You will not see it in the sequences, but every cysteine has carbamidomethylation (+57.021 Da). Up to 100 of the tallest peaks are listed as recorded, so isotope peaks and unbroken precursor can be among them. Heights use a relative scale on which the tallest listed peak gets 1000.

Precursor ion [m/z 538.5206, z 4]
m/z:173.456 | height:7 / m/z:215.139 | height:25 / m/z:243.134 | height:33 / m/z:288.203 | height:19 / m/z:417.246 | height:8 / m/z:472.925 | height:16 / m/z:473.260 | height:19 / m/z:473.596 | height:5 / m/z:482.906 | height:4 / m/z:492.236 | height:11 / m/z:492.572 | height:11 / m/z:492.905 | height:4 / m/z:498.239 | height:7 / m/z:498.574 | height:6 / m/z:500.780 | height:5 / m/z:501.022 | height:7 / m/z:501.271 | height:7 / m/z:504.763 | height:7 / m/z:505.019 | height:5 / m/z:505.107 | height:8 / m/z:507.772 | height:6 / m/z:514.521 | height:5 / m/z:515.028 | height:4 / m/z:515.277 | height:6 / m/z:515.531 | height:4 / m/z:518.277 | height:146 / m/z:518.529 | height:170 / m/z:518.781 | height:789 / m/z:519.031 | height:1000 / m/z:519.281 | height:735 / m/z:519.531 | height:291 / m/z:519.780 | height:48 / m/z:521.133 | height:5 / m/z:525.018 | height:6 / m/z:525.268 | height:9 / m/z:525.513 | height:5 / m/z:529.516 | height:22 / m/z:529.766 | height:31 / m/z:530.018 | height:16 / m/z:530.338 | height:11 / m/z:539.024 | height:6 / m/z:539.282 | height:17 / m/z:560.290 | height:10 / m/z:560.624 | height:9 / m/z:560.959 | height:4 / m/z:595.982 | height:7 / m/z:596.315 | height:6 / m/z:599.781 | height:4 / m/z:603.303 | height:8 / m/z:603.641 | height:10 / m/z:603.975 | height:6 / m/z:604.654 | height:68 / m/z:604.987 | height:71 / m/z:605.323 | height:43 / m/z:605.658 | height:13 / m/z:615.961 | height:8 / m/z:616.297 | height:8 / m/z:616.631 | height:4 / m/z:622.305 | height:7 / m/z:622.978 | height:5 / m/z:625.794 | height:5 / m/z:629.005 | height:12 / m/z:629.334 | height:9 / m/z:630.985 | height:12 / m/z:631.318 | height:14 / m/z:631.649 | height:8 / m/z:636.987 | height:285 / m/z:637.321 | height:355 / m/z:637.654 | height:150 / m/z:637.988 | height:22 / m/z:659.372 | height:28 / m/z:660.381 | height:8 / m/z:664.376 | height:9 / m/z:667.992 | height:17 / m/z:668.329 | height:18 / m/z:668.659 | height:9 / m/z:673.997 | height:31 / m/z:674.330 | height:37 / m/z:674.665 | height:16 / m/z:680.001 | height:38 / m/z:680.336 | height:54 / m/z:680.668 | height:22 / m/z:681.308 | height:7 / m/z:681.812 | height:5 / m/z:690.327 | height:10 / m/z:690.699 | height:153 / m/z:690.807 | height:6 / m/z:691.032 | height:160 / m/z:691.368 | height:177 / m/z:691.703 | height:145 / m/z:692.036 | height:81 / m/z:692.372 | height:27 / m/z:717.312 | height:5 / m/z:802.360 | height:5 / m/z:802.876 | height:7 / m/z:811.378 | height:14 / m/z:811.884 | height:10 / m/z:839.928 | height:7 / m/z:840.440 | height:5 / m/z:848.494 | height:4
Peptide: LETEFDSTRHYLEIELR
How sure: strong, 90%
PTMs: none | Mass error: -5.2 ppm | Cleavages seen: 9 of 16 | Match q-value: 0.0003 | From protein: Brain-enriched guanylate kinase-associated protein (Begain, Q68EF6) | Protein's organism: Mus musculus | Residues whose order the peaks leave open: F5-D6, S7-L12, L16-R17
Fragment matches:
- 288.203: y(2) +LR
- 417.246: y(3) +E
- 659.372: y(5) +EI
- 472.925: y(11)³⁺
- 839.928: y(13)²⁺ +FD
- 560.290: y(13)³⁺
- 603.303: y(14)³⁺ +E
- 636.987: y(15)³⁺ +T
- 680.001: y(16)³⁺ +E
- 243.134: b(2) +LE
- 498.239: b(12)³⁺
- 811.378: b(13)²⁺ +E
- 717.312: b(6)-H2O
- 599.781: b(10)-H2O²⁺
- 681.308: b(11)-H2O²⁺
- 215.139: a(2)
- 473.260: y(11)³⁺ 13C
- 473.596: y(11)³⁺ 13C2
- 498.574: b(12)³⁺ 13C
- 560.624: y(13)³⁺ 13C
- 560.959: y(13)³⁺ 13C2
- 603.641: y(14)³⁺ 13C
- 603.975: y(14)³⁺ 13C2
- 637.321: y(15)³⁺ 13C
- 637.654: y(15)³⁺ 13C2
- 637.988: y(15)³⁺ 13C3
- 660.381: y(5) 13C
- 680.336: y(16)³⁺ 13C
- 680.668: y(16)³⁺ 13C2
- 681.812: b(11)-H2O²⁺ 13C
- 811.884: b(13)²⁺ 13C

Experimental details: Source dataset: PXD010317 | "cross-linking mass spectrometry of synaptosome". The sample material stems from Mus musculus. Sample details: run type: fraction series; strain: C57BL/6; material: hippocampus; extract: synaptosome fraction; treatment: DSSO cross-linking; fraction: SCX fraction 19. Peptides were produced with trypsin as the protease. Fragmentation by CID; spectra measured on LTQ Orbitrap Elite.